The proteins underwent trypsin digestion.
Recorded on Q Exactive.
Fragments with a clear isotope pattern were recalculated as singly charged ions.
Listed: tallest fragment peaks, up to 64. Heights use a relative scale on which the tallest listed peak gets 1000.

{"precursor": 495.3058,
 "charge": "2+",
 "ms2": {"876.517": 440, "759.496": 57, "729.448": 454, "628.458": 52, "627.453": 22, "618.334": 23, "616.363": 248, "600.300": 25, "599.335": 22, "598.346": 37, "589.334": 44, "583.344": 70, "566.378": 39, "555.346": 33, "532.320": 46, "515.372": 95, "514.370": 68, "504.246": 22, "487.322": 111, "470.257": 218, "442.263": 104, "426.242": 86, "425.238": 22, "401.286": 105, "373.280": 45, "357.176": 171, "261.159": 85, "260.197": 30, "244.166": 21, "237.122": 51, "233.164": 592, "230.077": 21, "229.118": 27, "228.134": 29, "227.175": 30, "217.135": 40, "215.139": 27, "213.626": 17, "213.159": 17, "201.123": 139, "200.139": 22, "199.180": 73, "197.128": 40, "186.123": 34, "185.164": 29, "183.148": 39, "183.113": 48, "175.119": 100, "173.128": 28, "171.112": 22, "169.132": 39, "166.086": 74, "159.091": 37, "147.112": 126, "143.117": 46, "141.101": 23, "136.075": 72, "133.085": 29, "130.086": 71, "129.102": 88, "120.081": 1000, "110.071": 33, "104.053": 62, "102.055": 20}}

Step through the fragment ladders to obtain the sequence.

The neutral mass is 988.597 Da for the 2+ precursor at m/z 495.3058.

The y series is read from the C-terminus and starts from water plus a proton (19.018):
y1 147.112: +128.094 = K
y2 260.197: +113.085 = L/I
y3 373.280: +113.083 = L/I
y4 487.322: +114.042 = N
y5 616.363: +129.041 = E
y6 729.448: +113.085 = L/I
y7 876.517: +147.069 = F
Subtract the last y ion from the whole peptide (MH+): 113.09 = L/I

The matching peptide is LFLENLIK; 988.596 Da is its calculated mass. The mass differences alone cannot distinguish L from I.

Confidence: confident, 99%
Peak labels:
120.081  immonium F
233.164  a2
729.448  y6
876.517  y7
616.363  y5
470.257  int LENL
357.176  int LEN
147.112  y1
487.322  y4
129.102  y1-H2O
261.159  b2
199.180  int LI-CO
130.086  y1-NH3
373.280  y3
260.197  y2
227.175  int LI
228.134  int NL
600.300  b5-NH3
599.335  y5-NH3
200.139  int NL-CO
504.246  int FLEN
244.166  y4²⁺
102.055  immonium E